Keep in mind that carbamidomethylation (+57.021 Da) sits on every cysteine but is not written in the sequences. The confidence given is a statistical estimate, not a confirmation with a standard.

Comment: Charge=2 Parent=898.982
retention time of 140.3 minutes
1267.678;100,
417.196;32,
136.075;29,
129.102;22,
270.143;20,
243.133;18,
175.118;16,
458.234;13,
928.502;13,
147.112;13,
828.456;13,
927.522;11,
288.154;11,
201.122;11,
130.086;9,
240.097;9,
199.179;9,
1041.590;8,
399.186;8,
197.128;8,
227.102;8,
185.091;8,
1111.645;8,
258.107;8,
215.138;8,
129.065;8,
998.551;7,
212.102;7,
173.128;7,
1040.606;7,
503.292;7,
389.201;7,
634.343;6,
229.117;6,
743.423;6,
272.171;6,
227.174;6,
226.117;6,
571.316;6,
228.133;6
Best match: SSLEIPEINAMIINPR [99%]
Modified residues: none
Formula: C78H133N21O25S
Theoretical neutral mass: 1795.9502 Da
Protein: THO complex 6 (THOC6, A0A671WC01)
Position in protein: 106-121
Protein's organism: Sparus aurata
Residues whose order the peaks leave open: S1-L3, P6-E7, N9-A10, M11-N14
Assignments:
ion	m/z
y11	1267.678
b4	417.196
b3-H2O	270.143
internal LE	243.133
y1	175.118
y8	928.502
b3	288.154
internal SL	201.122
internal II-CO	199.179
y9	1041.590
b4-H2O	399.186
internal PE	227.102
internal LE-CO	215.138
internal NP	212.102
internal SL-CO	173.128
a4	389.201
y11^2+	634.343
y6	743.423
y2	272.171
internal II	227.174
internal IN	228.133

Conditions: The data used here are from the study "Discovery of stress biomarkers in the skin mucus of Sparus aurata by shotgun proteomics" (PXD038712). Sample: Sparus aurata. Sample conditions: material: skin mucus; treatment: hypoxia. Cleavage enzyme: trypsin. Run on Q Exactive.